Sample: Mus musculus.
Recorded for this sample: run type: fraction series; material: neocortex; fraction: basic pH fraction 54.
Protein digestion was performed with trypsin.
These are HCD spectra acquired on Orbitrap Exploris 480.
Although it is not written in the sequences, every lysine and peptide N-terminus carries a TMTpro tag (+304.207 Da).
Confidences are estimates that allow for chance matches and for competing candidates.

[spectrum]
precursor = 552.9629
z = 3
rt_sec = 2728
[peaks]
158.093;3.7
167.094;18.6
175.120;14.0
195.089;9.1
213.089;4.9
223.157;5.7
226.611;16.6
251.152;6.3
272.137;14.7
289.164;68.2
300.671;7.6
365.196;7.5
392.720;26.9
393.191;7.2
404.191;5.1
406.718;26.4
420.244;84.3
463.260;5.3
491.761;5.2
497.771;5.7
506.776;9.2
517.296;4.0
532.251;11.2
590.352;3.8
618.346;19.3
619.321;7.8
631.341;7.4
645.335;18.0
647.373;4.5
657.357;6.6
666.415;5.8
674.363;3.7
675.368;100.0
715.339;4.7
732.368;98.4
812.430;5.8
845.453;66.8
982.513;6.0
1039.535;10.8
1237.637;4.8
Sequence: DPTGHLSLQDNR
P(correct): 99%
PTMs: only the fixed ones; Monoisotopic mass: 1655.8552 Da; Error: +7.0 ppm; Backbone bonds with an ion: 11 of 11; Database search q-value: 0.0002; Order not fixed by the main ion series: none
Marked peaks: 675.368 is b4; 732.368 is y6; 420.244 is b1; 289.164 is y2; 845.453 is y7; 406.718 is b5^2; 618.346 is b3; 167.094 is int GH-CO; 645.335 is y5; 272.137 is y2-NH3; 175.120 is y1; 532.251 is y4; 1039.535 is y9; 506.776 is b7^2; 195.089 is int GH; 619.321 is y11^2; 393.191 is int PTGH; 657.357 is b4-H2O; 251.152 is int HL; 982.513 is y8; 812.430 is b5; 497.771 is b7-H2O^2; 223.157 is int HL-CO; 463.260 is b6^2; 491.761 is y8^2; 404.191 is y3; 1237.637 is y11; 715.339 is y6-NH3; 647.373 is a4; 517.296 is b2; 590.352 is a3; 158.093 is y1-NH3